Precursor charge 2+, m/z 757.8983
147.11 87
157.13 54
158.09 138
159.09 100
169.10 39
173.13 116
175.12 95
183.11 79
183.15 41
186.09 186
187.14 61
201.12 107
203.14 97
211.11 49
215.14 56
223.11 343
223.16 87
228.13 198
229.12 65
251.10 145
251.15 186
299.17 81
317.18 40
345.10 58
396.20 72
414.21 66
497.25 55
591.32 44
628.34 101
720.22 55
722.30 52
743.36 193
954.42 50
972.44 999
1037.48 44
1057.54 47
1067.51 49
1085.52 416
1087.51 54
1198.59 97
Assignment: HLYTLDGGDIINAL - 0.99
Modifications: none
Precursor mass error: +2.9 ppm
Matched intensity: 68%
Bonds covered: 8 of 13
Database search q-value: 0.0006
Taxon: Homo sapiens
Precursor neutral mass: 1513.782 Da
Cleavage: one end was not made by the enzyme
Stretches of unproven order: H1-L2, T4-L5, G7-D9, A13-L14
Ions assigned: b9 (972.44), b10 (1085.52), int. IN (228.13), b6 (743.36), int. NA (186.09), b2 (251.15), int. NA-CO (158.09), int. LD-CO (201.12), b5 (628.34), y2 (203.14), a2 (223.16), y3-H2O (299.17), b3-H2O (396.20), b3 (414.21), int. LD (229.12), int. TL-CO (187.14), int. DGGD (345.10), int. TL (215.14), b4-H2O (497.25), b10-H2O (1067.51), y3 (317.18)

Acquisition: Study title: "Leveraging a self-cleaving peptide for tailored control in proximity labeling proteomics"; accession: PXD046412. Derived from Homo sapiens. Conditions of this sample: material: cells; extract: streptavidin pull-down of biotinylated proteins. The protease used was trypsin. Measured on Q Exactive HF. Fragments with a clear isotope pattern were recalculated as singly charged ions.